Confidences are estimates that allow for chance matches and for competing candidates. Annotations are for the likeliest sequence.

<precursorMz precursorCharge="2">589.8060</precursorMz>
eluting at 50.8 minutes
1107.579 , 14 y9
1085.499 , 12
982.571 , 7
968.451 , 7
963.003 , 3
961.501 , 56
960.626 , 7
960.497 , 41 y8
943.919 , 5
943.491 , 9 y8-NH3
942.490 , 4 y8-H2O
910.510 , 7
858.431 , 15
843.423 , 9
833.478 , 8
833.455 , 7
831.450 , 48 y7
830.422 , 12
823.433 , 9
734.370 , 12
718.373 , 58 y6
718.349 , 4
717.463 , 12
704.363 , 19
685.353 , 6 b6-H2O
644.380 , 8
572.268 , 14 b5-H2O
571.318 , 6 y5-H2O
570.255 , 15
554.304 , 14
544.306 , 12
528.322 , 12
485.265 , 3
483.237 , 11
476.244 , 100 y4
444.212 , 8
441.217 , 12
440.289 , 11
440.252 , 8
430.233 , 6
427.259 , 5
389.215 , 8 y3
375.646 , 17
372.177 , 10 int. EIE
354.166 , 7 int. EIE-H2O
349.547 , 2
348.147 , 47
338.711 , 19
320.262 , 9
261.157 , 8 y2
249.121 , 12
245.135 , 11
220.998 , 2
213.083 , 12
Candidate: AFEIEISQNK
ID confidence: 0.99
Mods: none | Chemical formula: C52H83N13O18 | Calculated monoisotopic mass: 1177.5979 Da | Share of listed intensity explained: 42% | Protein: Aspartate kinase (Fjoh_2575, A5FGQ9) | Residues: 376-385 | Protein's organism: Flavobacterium johnsoniae | Measured neutral mass: 1177.597 Da | Order taken from the database: E5-I6, N9-K10

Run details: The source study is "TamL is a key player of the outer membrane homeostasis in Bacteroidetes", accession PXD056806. Biological source: Flavobacterium johnsoniae. Recorded for this sample: medium: CYE medium. Protein cleavage by trypsin. Spectrometer: timsTOF Pro.